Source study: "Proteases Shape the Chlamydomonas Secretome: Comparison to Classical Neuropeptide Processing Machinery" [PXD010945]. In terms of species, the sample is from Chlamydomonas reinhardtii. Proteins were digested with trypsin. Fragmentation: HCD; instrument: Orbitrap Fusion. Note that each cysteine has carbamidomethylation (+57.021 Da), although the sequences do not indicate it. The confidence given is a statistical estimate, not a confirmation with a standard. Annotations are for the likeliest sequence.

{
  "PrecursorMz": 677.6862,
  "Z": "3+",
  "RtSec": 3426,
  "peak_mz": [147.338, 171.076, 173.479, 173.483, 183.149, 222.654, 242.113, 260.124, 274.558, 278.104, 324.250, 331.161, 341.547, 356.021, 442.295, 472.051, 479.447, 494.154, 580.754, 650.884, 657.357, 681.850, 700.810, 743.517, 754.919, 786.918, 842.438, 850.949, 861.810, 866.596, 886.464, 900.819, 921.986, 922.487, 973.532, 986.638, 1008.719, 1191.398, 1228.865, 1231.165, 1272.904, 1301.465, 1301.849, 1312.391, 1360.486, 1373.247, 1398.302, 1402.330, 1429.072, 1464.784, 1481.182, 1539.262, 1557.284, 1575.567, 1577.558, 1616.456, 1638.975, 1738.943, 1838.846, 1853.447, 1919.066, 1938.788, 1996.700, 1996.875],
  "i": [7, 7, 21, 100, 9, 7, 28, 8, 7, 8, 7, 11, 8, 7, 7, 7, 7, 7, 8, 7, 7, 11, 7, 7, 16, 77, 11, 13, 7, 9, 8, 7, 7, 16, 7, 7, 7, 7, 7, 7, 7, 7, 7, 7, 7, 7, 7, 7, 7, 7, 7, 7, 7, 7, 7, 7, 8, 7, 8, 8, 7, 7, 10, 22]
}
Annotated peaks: 657.357 y6 | 681.850 y12^2 | 786.918 y14^2 +PI | 850.949 y15^2 +Q | 886.464 y16^2 +A | 921.986 y17^2 +A | 260.124 b3 +STA | 331.161 b4 +A | 754.919 y14-CH4SO^2 | 842.438 y15-NH3^2 | 171.076 b2-H2O | 242.113 b3-H2O
Proposed peptide: STAAQPISTM[Oxidation]ELKPDVAQK
Confidence: 0.90
Calculated mass: 2030.0354 Da
Cleavages seen: 6 of 18
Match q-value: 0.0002
Source protein: phosphoserine phosphatase (CHLRE_04g217955v5, A0A2K3DTK0)
Residues: 3-21
Measured neutral mass: 2030.037 Da